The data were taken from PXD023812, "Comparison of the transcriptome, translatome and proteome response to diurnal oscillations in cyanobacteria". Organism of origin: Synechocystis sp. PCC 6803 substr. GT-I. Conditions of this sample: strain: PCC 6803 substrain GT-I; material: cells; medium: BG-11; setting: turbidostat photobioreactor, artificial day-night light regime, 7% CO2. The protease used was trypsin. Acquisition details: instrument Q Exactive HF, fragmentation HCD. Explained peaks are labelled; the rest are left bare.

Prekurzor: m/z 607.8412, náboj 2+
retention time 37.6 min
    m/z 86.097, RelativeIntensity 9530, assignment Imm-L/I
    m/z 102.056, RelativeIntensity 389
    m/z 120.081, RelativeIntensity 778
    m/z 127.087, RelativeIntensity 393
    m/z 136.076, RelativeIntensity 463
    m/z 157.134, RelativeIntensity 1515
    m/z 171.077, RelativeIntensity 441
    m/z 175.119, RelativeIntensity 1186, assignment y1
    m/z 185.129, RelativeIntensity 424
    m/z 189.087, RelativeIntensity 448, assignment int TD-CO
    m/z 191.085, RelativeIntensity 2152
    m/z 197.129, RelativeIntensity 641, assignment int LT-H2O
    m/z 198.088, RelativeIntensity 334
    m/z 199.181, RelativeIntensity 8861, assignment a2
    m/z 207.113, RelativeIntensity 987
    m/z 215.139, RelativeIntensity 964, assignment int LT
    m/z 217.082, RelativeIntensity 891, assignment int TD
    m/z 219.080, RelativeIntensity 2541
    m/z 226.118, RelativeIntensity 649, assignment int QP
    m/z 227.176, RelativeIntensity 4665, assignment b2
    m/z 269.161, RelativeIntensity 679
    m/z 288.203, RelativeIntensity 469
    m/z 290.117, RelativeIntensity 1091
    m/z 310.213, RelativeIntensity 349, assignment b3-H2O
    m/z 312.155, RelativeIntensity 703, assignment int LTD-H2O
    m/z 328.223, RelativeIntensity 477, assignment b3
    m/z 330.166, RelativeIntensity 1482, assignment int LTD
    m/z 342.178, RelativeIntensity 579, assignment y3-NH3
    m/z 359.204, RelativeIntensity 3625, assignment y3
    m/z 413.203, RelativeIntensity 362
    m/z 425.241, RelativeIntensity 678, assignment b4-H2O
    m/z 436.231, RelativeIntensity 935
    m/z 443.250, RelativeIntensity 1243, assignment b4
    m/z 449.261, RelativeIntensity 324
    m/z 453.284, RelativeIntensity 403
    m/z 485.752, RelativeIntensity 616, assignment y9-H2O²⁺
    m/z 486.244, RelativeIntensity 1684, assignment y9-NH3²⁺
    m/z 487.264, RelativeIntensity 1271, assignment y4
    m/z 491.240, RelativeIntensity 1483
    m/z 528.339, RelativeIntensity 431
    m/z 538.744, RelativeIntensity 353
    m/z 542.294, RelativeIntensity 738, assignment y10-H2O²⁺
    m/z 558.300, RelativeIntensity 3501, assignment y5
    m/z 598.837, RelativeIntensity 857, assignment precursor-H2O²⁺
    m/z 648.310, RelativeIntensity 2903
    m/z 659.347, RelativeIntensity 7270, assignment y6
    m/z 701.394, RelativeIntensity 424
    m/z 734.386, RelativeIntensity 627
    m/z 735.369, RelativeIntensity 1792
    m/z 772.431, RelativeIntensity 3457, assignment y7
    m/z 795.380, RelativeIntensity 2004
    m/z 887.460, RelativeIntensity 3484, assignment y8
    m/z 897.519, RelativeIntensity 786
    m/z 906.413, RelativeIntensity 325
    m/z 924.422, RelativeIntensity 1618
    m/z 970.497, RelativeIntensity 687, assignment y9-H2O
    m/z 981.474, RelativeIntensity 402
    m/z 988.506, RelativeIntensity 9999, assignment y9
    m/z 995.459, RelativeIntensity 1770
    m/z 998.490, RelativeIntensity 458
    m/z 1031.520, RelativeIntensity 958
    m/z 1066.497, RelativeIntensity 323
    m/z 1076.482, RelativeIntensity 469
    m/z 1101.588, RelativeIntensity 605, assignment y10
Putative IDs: {"LLTDLTAQPSR": "99%"}
Intensity explained: 69% | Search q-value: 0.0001 | Source protein: RuBisCO accumulation factor 1 (raf1, Q55875) | Residues: 191-201 | Taxon: Synechocystis sp. | Measured neutral mass: 1213.668 Da | Residues whose order the peaks leave open: P9-S10
Likely interfering peptide: M[+15.9949]AAEFPDNFR, charge 2, m/z 607.27; its peaks: b2 219.080, b3 290.117, y3 436.231, y5 648.310, y6 795.380, y7 924.422, y8 995.459, y9 1066.497